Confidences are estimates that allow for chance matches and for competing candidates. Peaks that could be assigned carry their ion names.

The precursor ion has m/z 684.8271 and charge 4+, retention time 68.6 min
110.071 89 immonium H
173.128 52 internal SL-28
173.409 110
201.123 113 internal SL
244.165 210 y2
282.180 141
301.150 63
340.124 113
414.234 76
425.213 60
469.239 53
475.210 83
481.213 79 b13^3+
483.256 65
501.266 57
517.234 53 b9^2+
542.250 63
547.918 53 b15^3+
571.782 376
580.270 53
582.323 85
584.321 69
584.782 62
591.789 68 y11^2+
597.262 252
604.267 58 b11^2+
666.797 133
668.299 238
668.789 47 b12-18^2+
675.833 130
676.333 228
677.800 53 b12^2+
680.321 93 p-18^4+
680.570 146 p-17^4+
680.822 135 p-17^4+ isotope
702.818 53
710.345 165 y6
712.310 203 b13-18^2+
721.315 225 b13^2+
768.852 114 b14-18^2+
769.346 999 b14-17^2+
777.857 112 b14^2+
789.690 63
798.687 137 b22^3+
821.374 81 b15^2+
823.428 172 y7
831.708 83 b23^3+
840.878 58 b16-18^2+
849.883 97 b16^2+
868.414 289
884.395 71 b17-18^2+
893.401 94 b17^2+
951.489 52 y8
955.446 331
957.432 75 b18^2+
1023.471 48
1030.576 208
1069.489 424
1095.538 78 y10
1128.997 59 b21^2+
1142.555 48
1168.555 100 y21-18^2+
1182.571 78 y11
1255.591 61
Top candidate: HGGMRDLHESSFSLSGSQIDDHVPK, probability 99%
Mods: none
Theoretical neutral mass: 2735.2722 Da
Mass error: +2.6 ppm
Explained intensity: 52%
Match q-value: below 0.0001
Neutral mass: 2735.279 Da
Residues the ladder does not order: H1-E9, P24-K25

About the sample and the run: Taxonomy: Homo sapiens. Protease: trypsin. Fragment spectra were generated by HCD and measured on Orbitrap Fusion.